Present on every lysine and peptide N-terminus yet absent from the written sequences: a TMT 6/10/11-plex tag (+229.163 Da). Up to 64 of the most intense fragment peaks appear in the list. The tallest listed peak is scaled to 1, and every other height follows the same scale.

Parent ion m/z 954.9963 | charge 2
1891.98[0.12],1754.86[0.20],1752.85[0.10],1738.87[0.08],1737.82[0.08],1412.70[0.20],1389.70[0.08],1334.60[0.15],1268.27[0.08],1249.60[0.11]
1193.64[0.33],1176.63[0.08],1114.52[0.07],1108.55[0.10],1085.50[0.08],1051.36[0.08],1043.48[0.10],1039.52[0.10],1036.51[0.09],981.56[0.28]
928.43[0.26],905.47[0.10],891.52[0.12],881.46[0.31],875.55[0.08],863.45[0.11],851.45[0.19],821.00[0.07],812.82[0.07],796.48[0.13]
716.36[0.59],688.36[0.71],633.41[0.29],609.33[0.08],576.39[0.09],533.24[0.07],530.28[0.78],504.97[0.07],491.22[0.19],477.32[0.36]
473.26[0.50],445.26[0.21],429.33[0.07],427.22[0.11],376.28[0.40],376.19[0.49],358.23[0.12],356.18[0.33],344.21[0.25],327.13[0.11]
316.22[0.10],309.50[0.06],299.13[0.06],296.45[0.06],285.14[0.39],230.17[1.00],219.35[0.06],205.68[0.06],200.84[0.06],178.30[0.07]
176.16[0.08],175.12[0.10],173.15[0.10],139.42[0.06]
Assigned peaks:
- cleaved tag, 230.17
- a1, 316.22
- internal-PDN, 327.13
- b1, 344.21
- y1, 376.28
- a2, 445.26
- b2, 473.26
- y2, 477.32
- b3, 530.28
- y3, 576.39
- y4, 633.41
- a4, 688.36
- b4, 716.36
- y5, 796.48
- b6, 928.43
- y7, 981.56
- y9, 1193.64
Hits:
- NEGWPDNAYGVTK [secure]
Chemical formula: C80[13C]8H131N19[15N]2O26
Calculated mass: 1907.9783 Da
Precursor error: -0.1 ppm
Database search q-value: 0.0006
Observed mass: 1907.978 Da
Residues the ladder does not order: P5-D6, N7-A8

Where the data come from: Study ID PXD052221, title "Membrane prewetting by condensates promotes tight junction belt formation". The sample was taken from Canis lupus familiaris. Sample details: strain: MDCK-II. Proteins were proteolysed with trypsin. Measured on Orbitrap Fusion Lumos.